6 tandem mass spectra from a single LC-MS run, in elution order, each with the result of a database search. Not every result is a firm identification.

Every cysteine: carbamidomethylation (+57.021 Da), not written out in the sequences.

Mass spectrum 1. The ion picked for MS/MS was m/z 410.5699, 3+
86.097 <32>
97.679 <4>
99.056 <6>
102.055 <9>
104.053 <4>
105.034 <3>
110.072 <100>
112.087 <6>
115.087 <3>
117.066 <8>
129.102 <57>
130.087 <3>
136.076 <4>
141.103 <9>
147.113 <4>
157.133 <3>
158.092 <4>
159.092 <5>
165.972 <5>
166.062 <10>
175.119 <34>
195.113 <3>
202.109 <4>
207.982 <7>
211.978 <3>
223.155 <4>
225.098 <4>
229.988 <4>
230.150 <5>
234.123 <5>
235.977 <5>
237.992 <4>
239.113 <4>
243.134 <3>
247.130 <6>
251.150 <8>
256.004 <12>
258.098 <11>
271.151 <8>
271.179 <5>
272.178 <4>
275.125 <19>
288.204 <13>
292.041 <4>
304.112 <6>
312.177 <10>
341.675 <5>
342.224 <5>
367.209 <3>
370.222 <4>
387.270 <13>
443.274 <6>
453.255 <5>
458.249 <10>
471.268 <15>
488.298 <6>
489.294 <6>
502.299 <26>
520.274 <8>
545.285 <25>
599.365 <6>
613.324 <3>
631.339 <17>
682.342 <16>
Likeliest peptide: GGRVTKEDVLR [0.99]
Elemental formula: C51H92N18O17
Calculated monoisotopic mass: 1228.6888 Da
Error: -0.7 ppm
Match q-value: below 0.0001
Source protein: Dihydrolipoamide acetyltransferase component of pyruvate dehydrogenase complex (LtaPh_0501900, A0A640K9E7)
Fragment matches: 175.119: y1, 288.204: y2, 387.270: y3, 502.299: y4, 631.339: y5, 271.151: b3, 370.222: b4, 471.268: b5, 599.365: b6, 158.092: y1-NH3, 271.179: y2-NH3, 613.324: y5-H2O, 453.255: b5-H2O, 342.224: a4, 443.274: a5, 86.097: imm. L/I, 102.055: imm. E, 112.087: imm. R-NH3

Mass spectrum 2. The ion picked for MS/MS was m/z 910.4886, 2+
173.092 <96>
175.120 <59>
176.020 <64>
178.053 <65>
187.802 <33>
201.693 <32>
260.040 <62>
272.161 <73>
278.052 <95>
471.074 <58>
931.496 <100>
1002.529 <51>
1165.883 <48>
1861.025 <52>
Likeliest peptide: TAVFGVDKAGETNKNLR [0.90]
Elemental formula: C78H130N24O26
Calculated monoisotopic mass: 1818.9588 Da
Error: +2.1 ppm
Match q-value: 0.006
Source protein: Major vault protein (LtaPh_0500700, A0A640KE01)
Fragment matches: 175.120: y1, 931.496: y8, 1002.529: y9, 173.092: b2, 272.161: b3

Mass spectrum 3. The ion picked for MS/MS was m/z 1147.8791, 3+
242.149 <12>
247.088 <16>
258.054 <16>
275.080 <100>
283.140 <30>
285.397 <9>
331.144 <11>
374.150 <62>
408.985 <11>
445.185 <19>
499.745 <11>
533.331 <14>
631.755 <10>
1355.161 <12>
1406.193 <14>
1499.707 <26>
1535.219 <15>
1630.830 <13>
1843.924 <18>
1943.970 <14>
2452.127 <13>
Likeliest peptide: NCVASTTATTSSFAVTPDHFQSSSPVEKSELR [0.60]
Fragment matches: 1630.830: y14, 1943.970: y17, 275.080: b2, 374.150: b3, 445.185: b4, 258.054: b2-NH3, 247.088: a2, 331.144: internal CVA

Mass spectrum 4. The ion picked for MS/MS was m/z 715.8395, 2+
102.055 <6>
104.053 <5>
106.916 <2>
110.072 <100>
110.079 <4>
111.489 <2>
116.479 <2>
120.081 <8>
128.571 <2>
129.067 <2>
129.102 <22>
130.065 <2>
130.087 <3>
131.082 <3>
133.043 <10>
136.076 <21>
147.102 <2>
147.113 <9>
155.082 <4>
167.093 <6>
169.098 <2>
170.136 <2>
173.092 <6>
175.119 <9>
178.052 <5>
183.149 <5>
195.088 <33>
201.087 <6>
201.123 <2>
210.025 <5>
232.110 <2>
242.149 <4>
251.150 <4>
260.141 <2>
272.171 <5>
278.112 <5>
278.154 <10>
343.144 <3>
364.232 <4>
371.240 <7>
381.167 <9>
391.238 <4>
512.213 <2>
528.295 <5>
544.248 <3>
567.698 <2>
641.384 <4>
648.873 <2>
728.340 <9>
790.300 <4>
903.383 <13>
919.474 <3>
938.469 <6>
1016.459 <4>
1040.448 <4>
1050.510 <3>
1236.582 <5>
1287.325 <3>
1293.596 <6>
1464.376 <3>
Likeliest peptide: HGWMYDLHLMK [0.99]
Elemental formula: C66H95N17O15S2
Calculated monoisotopic mass: 1429.6635 Da
Error: +0.7 ppm
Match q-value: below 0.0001
Source protein: Pentacotripeptide-repeat region of PRORP domain-containing protein (LtaPh_2904451, A0A640KL19)
Fragment matches: 147.113: y1, 278.154: y2, 391.238: y3, 528.295: y4, 641.384: y5, 919.474: y7, 1050.510: y8, 1236.582: y9, 1293.596: y10, 195.088: b2, 381.167: b3, 512.213: b4, 790.300: b6, 903.383: b7, 1040.448: b8, 129.102: y1-H2O, 130.087: y1-NH3, 260.141: y2-H2O, 167.093: a2, 251.150: internal LH, 364.232: internal LHL, 104.053: imm. M, 110.072: imm. H, 136.076: imm. Y

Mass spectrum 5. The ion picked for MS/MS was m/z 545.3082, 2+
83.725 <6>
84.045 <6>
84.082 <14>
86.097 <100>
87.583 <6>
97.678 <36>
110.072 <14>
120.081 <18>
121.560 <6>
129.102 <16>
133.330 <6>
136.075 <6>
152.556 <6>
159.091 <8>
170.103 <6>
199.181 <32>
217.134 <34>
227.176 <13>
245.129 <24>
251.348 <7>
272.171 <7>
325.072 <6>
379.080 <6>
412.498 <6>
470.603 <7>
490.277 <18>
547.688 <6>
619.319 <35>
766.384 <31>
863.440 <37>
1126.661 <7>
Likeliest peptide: LLPFEAFPR [0.99]
Elemental formula: C54H80N12O12
Calculated monoisotopic mass: 1088.6019 Da
Error: -0.0 ppm
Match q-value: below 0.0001
Source protein: Uncharacterized protein (LtaPh_2514000, A0A640KHN8)
Fragment matches: 272.171: y2, 490.277: y4, 619.319: y5, 766.384: y6, 863.440: y7, 227.176: b2, 199.181: a2, 217.134: internal PF-CO, 245.129: internal PF, 84.045: imm. E-H2O, 86.097: imm. L/I, 120.081: imm. F

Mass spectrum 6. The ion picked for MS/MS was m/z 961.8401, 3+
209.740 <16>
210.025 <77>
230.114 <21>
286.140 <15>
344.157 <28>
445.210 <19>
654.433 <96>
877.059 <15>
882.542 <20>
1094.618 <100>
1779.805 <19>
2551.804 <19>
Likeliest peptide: TGANTNGAAAVSWLKEAFPDIDPVAVLR [0.60]
Fragment matches: 654.433: y6, 882.542: y8, 1094.618: y10, 230.114: b3, 344.157: b4, 445.210: b5

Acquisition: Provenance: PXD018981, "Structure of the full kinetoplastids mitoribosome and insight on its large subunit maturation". Organisms in this study: Leishmania tarentolae and Trypanosoma cruzi cruzi. The digestion used trypsin. The peptide ions were fragmented by HCD; the mass spectrometer was Q Exactive.